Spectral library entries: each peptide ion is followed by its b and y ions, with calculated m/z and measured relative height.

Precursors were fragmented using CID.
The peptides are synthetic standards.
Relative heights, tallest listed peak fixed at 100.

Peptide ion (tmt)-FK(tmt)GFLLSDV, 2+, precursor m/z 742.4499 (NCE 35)
1164.755 [2] (b6)
1107.661 [2] (y8)
1051.670 [3] (b5)
938.586 [3] (b4)
693.382 [8] (y6)
683.910 [100] (b8++)
626.397 [12] (b7++)
582.881 [33] (b6++)
526.339 [32] (b5++)
469.797 [12] (b4++)
377.239 [1] (b1)

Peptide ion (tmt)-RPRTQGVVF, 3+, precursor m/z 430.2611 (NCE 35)
562.349 [66] (b8++)
549.303 [5] (y5)
512.814 [100] (b7++)
483.324 [2] (b2)
463.280 [12] (b6++)
403.730 [7] (y7++)
386.271 [15] (b1)
364.223 [5] (y3)
320.216 [7] (b3++)
265.155 [12] (y2)
166.086 [22] (y1)

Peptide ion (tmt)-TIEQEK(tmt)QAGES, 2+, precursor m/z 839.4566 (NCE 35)
1347.695 [6] (y10)
1315.762 [1] (b7)
1234.611 [9] (y9)
1187.704 [3] (b6)
1105.569 [10] (y8)
977.510 [9] (y7)
848.468 [12] (y6)
830.446 [35] (b5)
786.935 [100] (b10++)
722.414 [16] (b9++)
701.403 [7] (b4)
693.903 [39] (b8++)
674.351 [2] (y10++)
658.385 [42] (b7++)
594.355 [8] (b6++)
573.345 [13] (b3)
444.302 [6] (b2)
331.218 [6] (b1)

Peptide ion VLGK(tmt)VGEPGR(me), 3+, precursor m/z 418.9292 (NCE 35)
628.341 [24] (y6)
627.439 [5] (b4)
578.356 [6] (y9++)
533.827 [6] (b9++)
529.273 [92] (y5)
521.814 [100] (y8++)
505.316 [8] (b8++)
493.303 [11] (y7++)
472.251 [14] (y4)
456.789 [40] (b7++)
392.268 [16] (b6++)
363.757 [72] (b5++)
343.209 [34] (y3)
314.223 [54] (b4++)
270.181 [8] (b3)
265.140 [2] (y5++)
246.156 [2] (y2)
236.629 [2] (y4++)
213.160 [17] (b2)
189.135 [7] (y1)
172.108 [3] (y3++)

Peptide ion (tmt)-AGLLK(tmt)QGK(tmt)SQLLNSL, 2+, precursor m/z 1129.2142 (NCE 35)
1957.221 [3] (y14)
1787.115 [4] (y12)
1699.083 [2] (b10)
1674.031 [7] (y11)
1571.025 [3] (b9)
1483.993 [6] (b8)
1316.774 [10] (y10)
1188.715 [15] (y9)
1069.713 [18] (b6)
1063.667 [38] (b14++)
1020.151 [100] (b13++)
979.114 [9] (y14++)
963.129 [46] (b12++)
950.603 [2] (y13++)
941.655 [22] (b5)
906.587 [57] (b11++)
894.061 [4] (y12++)
850.045 [74] (b10++)
837.519 [4] (y11++)
786.016 [10] (b9++)
742.500 [13] (b8++)
584.397 [7] (b4)
471.313 [8] (b3)
358.229 [2] (b2)

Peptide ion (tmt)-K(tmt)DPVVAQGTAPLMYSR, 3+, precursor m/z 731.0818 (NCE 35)
1489.783 [21] (y14)
1293.662 [4] (y12)
1196.740 [2] (b7)
1194.594 [9] (y11)
1123.556 [7] (y10)
1068.682 [3] (b6)
1009.063 [3] (b15++)
997.645 [5] (b5)
995.498 [18] (y9)
965.547 [2] (b14++)
938.476 [6] (y8)
898.576 [3] (b4)
884.016 [4] (b13++)
837.429 [7] (y7)
818.495 [4] (b12++)
766.392 [20] (y6)
713.427 [18] (b10++)
702.455 [8] (b2)
677.908 [9] (b9++)
669.339 [8] (y5)
627.385 [12] (b8++)
598.874 [26] (b7++)
587.428 [2] (b1)
556.255 [2] (y4)
534.845 [17] (b6++)
499.326 [25] (b5++)
449.792 [17] (b4++)
425.214 [1] (y3)
400.258 [2] (b3++)
383.699 [2] (y6++)
351.731 [100] (b2++)
294.218 [2] (b1++)

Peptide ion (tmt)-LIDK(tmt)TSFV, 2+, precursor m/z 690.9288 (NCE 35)
1038.603 [18] (y7)
928.623 [3] (b4)
925.519 [13] (y6)
810.492 [65] (y5)
632.389 [87] (b7++)
571.365 [100] (b3)
558.855 [14] (b6++)
519.805 [1] (y7++)
515.339 [8] (b5++)
464.815 [26] (b4++)
456.338 [14] (b2)
343.254 [34] (b1)

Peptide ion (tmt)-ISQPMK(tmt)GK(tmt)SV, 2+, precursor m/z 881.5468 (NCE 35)
1419.839 [51] (y9)
1332.807 [11] (y8)
1204.749 [100] (y7)
1200.718 [4] (b7)
1143.696 [17] (b6)
1107.696 [7] (y6)
976.656 [14] (y5)
823.007 [24] (b9++)
786.438 [11] (b5)
779.491 [66] (b8++)
710.423 [44] (y9++)
666.907 [7] (y8++)
655.398 [3] (b4)
619.398 [25] (y4)
602.878 [28] (y7++)
600.862 [2] (b7++)
572.352 [5] (b6++)
562.376 [4] (y3)
558.345 [40] (b3)
488.831 [2] (y5++)
430.286 [17] (b2)
343.254 [20] (b1)